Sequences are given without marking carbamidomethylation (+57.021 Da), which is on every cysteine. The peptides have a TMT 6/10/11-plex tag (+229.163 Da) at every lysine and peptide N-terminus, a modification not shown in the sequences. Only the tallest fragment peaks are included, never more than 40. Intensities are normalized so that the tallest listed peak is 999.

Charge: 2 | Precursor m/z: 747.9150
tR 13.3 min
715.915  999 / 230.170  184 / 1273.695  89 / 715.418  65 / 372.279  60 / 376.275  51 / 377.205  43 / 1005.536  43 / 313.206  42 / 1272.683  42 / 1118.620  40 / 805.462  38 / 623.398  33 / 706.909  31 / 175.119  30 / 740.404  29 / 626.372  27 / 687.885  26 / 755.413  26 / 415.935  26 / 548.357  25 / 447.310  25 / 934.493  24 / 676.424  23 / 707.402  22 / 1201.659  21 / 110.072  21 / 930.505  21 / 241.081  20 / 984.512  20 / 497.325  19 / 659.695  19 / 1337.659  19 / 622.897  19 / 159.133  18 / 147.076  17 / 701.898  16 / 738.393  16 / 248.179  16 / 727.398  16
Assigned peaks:
mz,ion
715.915,prec-CH4SO++
230.170,tag ion
376.275,y1
377.205,b1
1005.536,y7
1118.620,y8
805.462,y5
626.372,b4-CH4SO
755.413,b5-CH4SO
548.357,y3
447.310,y2
934.493,y6
676.424,y4
984.512,b7-CH4SO
497.325,b3-CH4SO
ID: M[+15.9949]IAEEQTAK
Reliability: fairly high
Mods: oxidation on M1
Molecular formula: C58[13C]8H113N13[15N]2O21S
Mass error: -0.7 ppm
Matched intensity: 68%
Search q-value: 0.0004
Protein: PRKR-interacting protein 1 homolog (PRKRIP1, Q5ZKU0)
Protein positions: 116-124
Precursor neutral mass: 1493.815 Da
Order taken from the database: none

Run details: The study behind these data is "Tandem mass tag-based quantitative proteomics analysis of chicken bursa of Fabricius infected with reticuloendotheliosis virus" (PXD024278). Biological source: Gallus gallus. Bursa ground in liquid nitrogen, TCA/acetone precipitation, SDS lysis, trypsin digestion, TMT labelling and pooling, high-pH reversed-phase fractionation into 6 fractions; nanoLC (EASY-nLC 1000) Q Exactive Plus DDA. The sample: strain: specific-pathogen-free chicken; material: bursa of Fabricius; fraction: 5. The digest was prepared with trypsin. Mass spectrometer Q Exactive Plus, fragmentation HCD.